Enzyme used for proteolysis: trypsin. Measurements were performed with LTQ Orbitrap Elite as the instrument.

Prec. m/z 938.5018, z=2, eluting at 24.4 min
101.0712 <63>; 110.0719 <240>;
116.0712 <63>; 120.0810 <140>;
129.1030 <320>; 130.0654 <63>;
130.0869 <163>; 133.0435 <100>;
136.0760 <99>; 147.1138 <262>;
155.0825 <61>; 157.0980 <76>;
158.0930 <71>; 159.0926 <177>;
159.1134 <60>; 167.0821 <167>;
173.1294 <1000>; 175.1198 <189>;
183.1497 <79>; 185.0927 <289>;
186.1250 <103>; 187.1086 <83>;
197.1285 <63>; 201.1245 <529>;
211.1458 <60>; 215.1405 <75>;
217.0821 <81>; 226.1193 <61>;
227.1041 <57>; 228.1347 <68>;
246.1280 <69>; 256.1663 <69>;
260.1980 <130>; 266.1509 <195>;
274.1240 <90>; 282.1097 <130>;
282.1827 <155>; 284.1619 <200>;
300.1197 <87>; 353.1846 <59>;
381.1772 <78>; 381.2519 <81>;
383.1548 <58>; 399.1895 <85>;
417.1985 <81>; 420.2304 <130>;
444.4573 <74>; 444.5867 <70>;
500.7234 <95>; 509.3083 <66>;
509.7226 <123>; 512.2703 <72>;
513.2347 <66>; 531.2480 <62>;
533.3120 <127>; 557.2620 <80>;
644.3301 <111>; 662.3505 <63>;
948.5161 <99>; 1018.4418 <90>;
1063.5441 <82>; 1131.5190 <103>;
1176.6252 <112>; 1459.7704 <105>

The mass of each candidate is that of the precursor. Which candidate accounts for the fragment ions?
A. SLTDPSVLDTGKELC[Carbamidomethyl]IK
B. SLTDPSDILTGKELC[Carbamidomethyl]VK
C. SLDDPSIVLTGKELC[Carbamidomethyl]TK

Answer: A
The b and y ions that match come to 11 for A, 4 for B and 2 for C.

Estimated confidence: firm, 99%
Peak annotations: 147.1138 (y1), 260.1980 (y2), 420.2304 (y3), 533.3120 (y4), 662.3505 (y5), 948.5161 (y8), 1063.5441 (y9), 1176.6252 (y10), 1459.7704 (y13), 201.1245 (b2), 417.1985 (b4), 129.1030 (y1-18), 130.0869 (y1-17), 284.1619 (b3-18), 399.1895 (b4-18), 173.1294 (a2), 282.1097 (DPS-18 internal), 300.1197 (DPS internal), 512.2703 (PSVLD internal), 133.0435 (Imm-C(cam))